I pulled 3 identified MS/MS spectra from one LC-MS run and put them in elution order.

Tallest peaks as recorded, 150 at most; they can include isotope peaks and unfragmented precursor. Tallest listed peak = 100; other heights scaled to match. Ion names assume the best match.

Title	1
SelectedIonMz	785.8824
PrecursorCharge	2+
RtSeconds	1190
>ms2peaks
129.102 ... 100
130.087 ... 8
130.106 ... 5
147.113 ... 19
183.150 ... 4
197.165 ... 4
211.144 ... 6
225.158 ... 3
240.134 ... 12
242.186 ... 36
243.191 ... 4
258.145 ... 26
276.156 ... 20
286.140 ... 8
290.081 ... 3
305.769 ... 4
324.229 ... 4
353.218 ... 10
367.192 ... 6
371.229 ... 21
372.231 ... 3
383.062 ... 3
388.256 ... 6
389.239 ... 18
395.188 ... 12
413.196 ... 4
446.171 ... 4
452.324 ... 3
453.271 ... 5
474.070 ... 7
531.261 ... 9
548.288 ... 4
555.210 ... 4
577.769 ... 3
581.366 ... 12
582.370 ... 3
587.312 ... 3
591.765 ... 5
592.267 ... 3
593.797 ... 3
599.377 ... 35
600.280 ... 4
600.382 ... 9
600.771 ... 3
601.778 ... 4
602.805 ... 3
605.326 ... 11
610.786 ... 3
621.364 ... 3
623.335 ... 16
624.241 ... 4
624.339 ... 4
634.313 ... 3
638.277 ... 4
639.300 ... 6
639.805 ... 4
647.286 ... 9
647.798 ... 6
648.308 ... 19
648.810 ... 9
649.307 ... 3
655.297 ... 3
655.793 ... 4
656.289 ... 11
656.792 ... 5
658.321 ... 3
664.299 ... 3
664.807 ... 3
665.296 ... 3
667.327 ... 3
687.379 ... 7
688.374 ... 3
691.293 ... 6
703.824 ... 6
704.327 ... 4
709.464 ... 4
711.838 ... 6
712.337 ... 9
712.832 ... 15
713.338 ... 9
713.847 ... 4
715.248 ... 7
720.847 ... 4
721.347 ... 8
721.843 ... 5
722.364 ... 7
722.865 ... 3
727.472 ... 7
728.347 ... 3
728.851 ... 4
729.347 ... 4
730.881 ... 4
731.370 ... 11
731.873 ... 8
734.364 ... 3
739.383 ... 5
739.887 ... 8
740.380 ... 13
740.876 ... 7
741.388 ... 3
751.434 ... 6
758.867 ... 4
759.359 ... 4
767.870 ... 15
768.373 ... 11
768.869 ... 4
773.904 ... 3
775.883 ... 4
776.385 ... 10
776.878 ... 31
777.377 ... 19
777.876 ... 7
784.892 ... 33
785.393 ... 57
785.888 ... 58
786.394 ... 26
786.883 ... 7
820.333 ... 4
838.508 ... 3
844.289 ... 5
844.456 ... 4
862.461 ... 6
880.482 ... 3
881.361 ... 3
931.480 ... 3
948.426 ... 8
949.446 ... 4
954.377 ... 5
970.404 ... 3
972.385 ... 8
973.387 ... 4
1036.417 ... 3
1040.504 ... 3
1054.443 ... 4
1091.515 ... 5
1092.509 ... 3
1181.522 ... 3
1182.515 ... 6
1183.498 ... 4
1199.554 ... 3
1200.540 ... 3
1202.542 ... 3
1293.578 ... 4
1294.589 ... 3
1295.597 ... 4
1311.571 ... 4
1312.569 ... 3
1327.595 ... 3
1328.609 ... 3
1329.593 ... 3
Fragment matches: 147.113 y1 | 276.156 y2 | 389.239 y3 | 599.377 y5 | 727.472 y6 | 880.482 y7 | 1040.504 y8 | 1200.540 y9 | 600.771 y9 2+ | 665.296 y10 2+ | 729.347 y11 2+ | 242.186 b2 | 371.229 b3 | 531.261 b4 | 691.293 b5 | 844.289 b6 | 972.385 b7 | 1182.515 b9 | 591.765 b9 2+ | 1295.597 b10 | 648.308 b10 2+ | 712.832 b11 2+ | 129.102 y1-H2O | 130.087 y1-NH3 | 258.145 y2-H2O | 581.366 y5-H2O | 709.464 y6-H2O | 862.461 y7-H2O | 1183.498 y9-NH3 | 1311.571 y10-H2O | 656.289 y10-H2O 2+ | 225.158 b2-NH3 | 353.218 b3-H2O | 954.377 b7-H2O | 639.300 b10-H2O 2+ | 703.824 b11-H2O 2+ | 776.878 prec-H2O 2+ | 183.150 int PL-CO | 211.144 int PL | 290.081 int EC(cam) | 324.229 int PLL | 452.324 int KPLL | 453.271 int PLLE | 474.070 int C(cam)C(cam)E(al) | 130.106 y1-H2O 13C | 243.191 b2 13C | 372.231 b3 13C | 582.370 y5-H2O 13C | 592.267 b9 2+ 13C | 600.382 y5 13C | 639.805 b10-H2O 2+ 13C | 648.810 b10 2+ 13C | 649.307 b10 2+ 13C2 | 656.792 y10-H2O 2+ 13C | 704.327 b11-H2O 2+ 13C | 713.338 b11 2+ 13C | 777.377 prec-H2O 2+ 13C | 777.876 prec-H2O 2+ 13C2 | 973.387 b7 13C | 1312.569 y10-H2O 13C
Assignment: LKEC(cam)C(cam)EKPLLEK with an aluminium ion in place of three protons (+23.958 Da); the site is not settled 90%

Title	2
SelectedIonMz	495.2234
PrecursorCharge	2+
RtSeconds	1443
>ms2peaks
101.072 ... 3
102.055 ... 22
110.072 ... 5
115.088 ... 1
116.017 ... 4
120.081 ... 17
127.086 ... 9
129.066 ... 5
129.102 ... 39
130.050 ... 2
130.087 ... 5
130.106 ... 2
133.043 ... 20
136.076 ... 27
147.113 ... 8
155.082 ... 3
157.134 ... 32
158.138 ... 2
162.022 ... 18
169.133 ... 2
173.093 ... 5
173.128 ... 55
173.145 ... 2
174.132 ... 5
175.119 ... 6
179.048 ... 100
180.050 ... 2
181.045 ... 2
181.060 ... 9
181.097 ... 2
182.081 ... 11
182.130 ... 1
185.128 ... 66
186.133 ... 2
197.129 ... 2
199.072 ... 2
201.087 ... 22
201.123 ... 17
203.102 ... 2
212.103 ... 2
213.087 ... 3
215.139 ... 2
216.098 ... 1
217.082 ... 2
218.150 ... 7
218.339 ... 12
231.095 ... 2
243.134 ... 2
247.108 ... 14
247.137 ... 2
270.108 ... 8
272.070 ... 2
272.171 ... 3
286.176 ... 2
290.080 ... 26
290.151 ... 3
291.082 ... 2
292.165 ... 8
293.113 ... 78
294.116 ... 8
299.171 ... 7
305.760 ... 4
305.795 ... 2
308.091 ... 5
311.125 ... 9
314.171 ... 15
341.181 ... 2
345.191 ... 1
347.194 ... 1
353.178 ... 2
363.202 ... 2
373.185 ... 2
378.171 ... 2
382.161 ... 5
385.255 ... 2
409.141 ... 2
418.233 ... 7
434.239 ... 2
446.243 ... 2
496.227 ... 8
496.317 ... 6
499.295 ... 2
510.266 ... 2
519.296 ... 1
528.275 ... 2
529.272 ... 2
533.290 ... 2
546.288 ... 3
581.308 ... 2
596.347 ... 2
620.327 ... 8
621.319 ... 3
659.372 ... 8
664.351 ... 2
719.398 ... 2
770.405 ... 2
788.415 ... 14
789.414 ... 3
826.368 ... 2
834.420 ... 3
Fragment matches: 179.048 y1 | 308.091 y2 | 409.141 y3 | 826.368 y7 | 292.165 b2 | 363.202 b3 | 434.239 b4 | 581.308 b5 | 290.080 y2-H2O | 345.191 b3-H2O | 664.351 b6-H2O | 290.151 int AAF | 102.055 imm(E) | 120.081 imm(F) | 133.043 imm(C(cam)) | 136.076 imm(Y) | 180.050 y1 13C | 291.082 y2-H2O 13C
Assignment: YKAAFTEC(cam) 99%

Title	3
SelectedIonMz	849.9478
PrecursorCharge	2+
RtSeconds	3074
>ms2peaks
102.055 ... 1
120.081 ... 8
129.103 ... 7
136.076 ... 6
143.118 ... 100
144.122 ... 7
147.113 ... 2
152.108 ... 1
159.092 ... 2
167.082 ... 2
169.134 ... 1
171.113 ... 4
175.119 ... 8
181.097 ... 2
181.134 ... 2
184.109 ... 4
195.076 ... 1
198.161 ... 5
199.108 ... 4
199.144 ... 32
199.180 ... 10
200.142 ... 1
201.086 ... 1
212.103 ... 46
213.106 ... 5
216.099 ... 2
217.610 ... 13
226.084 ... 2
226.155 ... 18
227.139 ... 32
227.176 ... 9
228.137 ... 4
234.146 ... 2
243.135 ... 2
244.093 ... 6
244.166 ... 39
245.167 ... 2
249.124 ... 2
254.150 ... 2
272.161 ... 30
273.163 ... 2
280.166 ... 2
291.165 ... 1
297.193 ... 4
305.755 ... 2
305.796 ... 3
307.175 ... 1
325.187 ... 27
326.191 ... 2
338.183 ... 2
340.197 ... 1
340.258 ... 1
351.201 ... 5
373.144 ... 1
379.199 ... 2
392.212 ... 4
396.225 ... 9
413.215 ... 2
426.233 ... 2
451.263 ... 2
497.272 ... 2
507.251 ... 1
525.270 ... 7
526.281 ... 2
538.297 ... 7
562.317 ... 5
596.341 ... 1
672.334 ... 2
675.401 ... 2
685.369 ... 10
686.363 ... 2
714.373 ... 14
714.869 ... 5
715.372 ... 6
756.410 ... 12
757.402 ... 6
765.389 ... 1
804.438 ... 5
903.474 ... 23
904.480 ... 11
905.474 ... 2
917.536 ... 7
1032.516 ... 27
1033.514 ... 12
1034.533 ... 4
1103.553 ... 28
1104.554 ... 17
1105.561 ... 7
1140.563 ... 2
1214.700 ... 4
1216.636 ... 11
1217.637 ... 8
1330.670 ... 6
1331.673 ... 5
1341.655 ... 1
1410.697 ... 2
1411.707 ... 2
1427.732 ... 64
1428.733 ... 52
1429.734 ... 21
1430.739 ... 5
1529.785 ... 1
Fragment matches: 175.119 y1 | 338.183 y2 | 451.263 y3 | 538.297 y4 | 685.369 y5 | 756.410 y6 | 903.474 y7 | 1032.516 y8 | 1103.553 y9 | 1216.636 y10 | 1330.670 y11 | 1427.732 y12 | 714.373 y12 2+ | 171.113 b1 | 272.161 b2 | 596.341 b5 | 1410.697 y12-NH3 | 254.150 b2-H2O | 351.201 b3-H2O | 143.118 a1 | 244.166 a2 | 181.097 int TP-H2O | 184.109 int PN-CO | 199.108 int TP | 201.086 int AE | 212.103 int PN | 325.187 int PNL | 396.225 int PNLA | 426.233 int TPNL | 525.270 int PNLAE | 672.334 int PNLAEF | 102.055 imm(E) | 120.081 imm(F) | 136.076 imm(Y) | 144.122 a1 13C | 213.106 int PN 13C | 245.167 a2 13C | 273.163 b2 13C | 326.191 int PNL 13C | 714.869 y12 2+ 13C | 715.372 y12 2+ 13C2 | 904.480 y7 13C | 1033.514 y8 13C | 1104.554 y9 13C | 1105.561 y9 13C2 | 1217.637 y10 13C | 1331.673 y11 13C | 1411.707 y12-NH3 13C | 1428.733 y12 13C | 1429.734 y12 13C2 | 1430.739 y12 13C3
Assignment: (cam)-ITPNLAEFAFSLYR 85%

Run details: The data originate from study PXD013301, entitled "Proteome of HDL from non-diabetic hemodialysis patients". Species: Homo sapiens. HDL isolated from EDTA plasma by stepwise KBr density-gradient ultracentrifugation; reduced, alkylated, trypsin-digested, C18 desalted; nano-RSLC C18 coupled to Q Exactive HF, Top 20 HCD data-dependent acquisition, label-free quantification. Peptides were generated by digestion with trypsin.